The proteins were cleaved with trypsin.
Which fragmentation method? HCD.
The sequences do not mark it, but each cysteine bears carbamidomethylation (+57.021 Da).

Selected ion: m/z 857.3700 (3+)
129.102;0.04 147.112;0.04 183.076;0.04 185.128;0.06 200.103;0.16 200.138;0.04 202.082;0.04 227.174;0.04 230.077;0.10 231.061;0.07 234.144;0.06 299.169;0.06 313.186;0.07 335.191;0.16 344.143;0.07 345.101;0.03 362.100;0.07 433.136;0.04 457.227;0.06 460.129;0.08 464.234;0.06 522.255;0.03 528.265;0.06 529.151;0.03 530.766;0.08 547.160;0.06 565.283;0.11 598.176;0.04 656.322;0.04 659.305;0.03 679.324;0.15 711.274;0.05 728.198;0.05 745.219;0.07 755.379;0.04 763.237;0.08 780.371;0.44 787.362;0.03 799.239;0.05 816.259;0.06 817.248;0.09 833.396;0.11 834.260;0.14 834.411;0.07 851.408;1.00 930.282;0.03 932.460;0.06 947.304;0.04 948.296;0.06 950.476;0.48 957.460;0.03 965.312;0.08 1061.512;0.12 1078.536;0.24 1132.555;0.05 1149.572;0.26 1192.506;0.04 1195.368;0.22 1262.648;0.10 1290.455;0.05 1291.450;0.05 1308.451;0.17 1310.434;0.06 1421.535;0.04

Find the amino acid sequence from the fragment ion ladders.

The neutral mass calculated from the precursor m/z 857.3700 and charge 3+ is 2569.088 Da.

y series, C-terminal residue first, counted from water plus a proton (19.018):
y1 147.112: +128.094 = K
y2 234.144: +87.032 = S
y3 335.191: +101.047 = T
y4 464.234: +129.043 = E
y5 565.283: +101.049 = T
y6 679.324: +114.041 = N
y7 780.371: +101.047 = T
y8 851.408: +71.037 = A
y9 950.476: +99.068 = V
y10 1078.536: +128.060 = Q
y11 1149.572: +71.036 = A
y12 1262.648: +113.076 = L/I
Whole peptide (MH+) minus the last y ion: 1307.45 = a stretch that the mass alone does not identify

b series from the N-terminal end, starting value H+ (1.007):
b2 230.077: +229.070 = a gap (could be D + N, in either order)
b3 345.101: +115.024 = D
b4 460.129: +115.028 = D
b5 547.160: +87.031 = S
b7 763.237: +216.077 = a gap (could be D + T, or E + S, in either order)
b9 965.312: +202.075 = a gap (could be A + M, or D + S, in either order)
b11 1195.368: +230.056 = a mass that would fit D + D
b12 1308.451: +113.083 = L/I
b13 1421.535: +113.084 = L/I

What the steps support is [229.070 Da]DDS[216.077 Da][202.075 Da][230.056 Da]LLAQVATNTETSK; they leave the rest open. L is written for L/I.

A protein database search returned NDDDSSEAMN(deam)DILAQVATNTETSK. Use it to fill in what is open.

229.070 Da is ND, whose residues add up to 229.070.
216.077 Da is SE, whose residues add up to 216.075.
202.075 Da is AM, whose residues add up to 202.078.
230.056 Da is N(deam)D, whose residues add up to 230.054.
The peptide's calculated mass is 2569.097 Da.

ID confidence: 0.99
Annotation: y1-H2O (129.102) | y1 (147.112) | internal-LA (185.128) | internal-AQ (200.103) | a2 (202.082) | internal-IL (227.174) | b2 (230.077) | internal-DD (231.061) | y2 (234.144) | internal-AQV (299.169) | internal-LAQ (313.186) | y3 (335.191) | internal-N(deam)DI (344.143) | b3 (345.101) | internal-MN(deam)D (362.100) | internal-AMN(deam)D (433.136) | internal-N(deam)DIL (457.227) | b4 (460.129) | y4 (464.234) | b5-H2O (529.151) | y10-H2O 2+ (530.766) | b5 (547.160) | y5 (565.283) | y6 (679.324) | b7-H2O (745.219) | b7 (763.237) | y7 (780.371) | b8-H2O (816.259) | b8-NH3 (817.248) | y8-H2O (833.396) | y8 (851.408) | y9-H2O (932.460) | b9-H2O (947.304) | y9 (950.476) | b9 (965.312) | y10-NH3 (1061.512) | y10 (1078.536) | y11-NH3 (1132.555) | y11 (1149.572) | b11 (1195.368) | y12 (1262.648) | b12 (1308.451) | b13 (1421.535)